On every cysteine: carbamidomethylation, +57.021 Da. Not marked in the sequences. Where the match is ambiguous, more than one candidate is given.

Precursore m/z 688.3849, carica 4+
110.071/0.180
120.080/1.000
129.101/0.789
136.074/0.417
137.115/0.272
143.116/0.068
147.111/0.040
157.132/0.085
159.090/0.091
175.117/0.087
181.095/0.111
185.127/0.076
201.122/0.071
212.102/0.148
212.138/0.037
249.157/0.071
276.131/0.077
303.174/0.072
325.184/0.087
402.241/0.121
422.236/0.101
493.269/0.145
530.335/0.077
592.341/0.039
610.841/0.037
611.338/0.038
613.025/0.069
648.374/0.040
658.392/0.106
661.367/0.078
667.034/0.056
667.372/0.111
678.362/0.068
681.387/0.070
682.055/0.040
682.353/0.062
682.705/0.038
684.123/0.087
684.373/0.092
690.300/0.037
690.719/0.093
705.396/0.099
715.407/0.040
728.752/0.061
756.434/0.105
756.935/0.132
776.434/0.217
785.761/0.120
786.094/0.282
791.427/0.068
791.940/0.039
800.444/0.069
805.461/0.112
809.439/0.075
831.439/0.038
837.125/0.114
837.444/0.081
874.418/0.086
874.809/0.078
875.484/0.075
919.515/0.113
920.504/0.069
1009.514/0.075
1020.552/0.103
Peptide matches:
#1 KIQKDRLVAEFTTSLTNFQKVQR [90%]
Calculated mass: 2749.5239 Da; Cleavages seen: 13 of 22; Protein: Syntaxin-7 (STX7, O15400); Location: 87-109; Taxon: Homo sapiens; Precursor neutral mass: 2749.510 Da; Residues the ladder does not order: Q3-T12
Fragment annotation:
110.071/0.180 n/a
120.080/1.000 imm(F)
129.101/0.789 n/a
136.074/0.417 n/a
137.115/0.272 n/a
143.116/0.068 n/a
147.111/0.040 n/a
157.132/0.085 n/a
159.090/0.091 n/a
175.117/0.087 y_1
181.095/0.111 n/a
185.127/0.076 n/a
201.122/0.071 n/a
212.102/0.148 n/a
212.138/0.037 n/a
249.157/0.071 n/a
276.131/0.077 n/a
303.174/0.072 y_2
325.184/0.087 n/a
402.241/0.121 y_3
422.236/0.101 n/a
493.269/0.145 n/a
530.335/0.077 y_4
592.341/0.039 n/a
610.841/0.037 y_10^2
611.338/0.038 b_16^3
613.025/0.069 n/a
648.374/0.040 n/a
658.392/0.106 y_5
661.367/0.078 y_11^2
667.034/0.056 n/a
667.372/0.111 n/a
678.362/0.068 n/a
681.387/0.070 n/a
682.055/0.040 n/a
682.353/0.062 n/a
682.705/0.038 n/a
684.123/0.087 prec-17^4
684.373/0.092 prec-17^4+i
690.300/0.037 n/a
690.719/0.093 n/a
705.396/0.099 n/a
715.407/0.040 b_12^2
728.752/0.061 n/a
756.434/0.105 n/a
756.935/0.132 b_13-18^2
776.434/0.217 n/a
785.761/0.120 n/a
786.094/0.282 n/a
791.427/0.068 n/a
791.940/0.039 n/a
800.444/0.069 b_14-18^2
805.461/0.112 y_6
809.439/0.075 b_14^2
831.439/0.038 n/a
837.125/0.114 y_21^3
837.444/0.081 n/a
874.418/0.086 n/a
874.809/0.078 y_22^3
875.484/0.075 n/a
919.515/0.113 y_7
920.504/0.069 n/a
1009.514/0.075 n/a
1020.552/0.103 y_8

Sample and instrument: Taxon: Homo sapiens. Experimental condition: material: primary proximal tubular epithelial cells; method: SILAC spike-in (heavy reference), Q Exactive. Note that fragmentation was by HCD.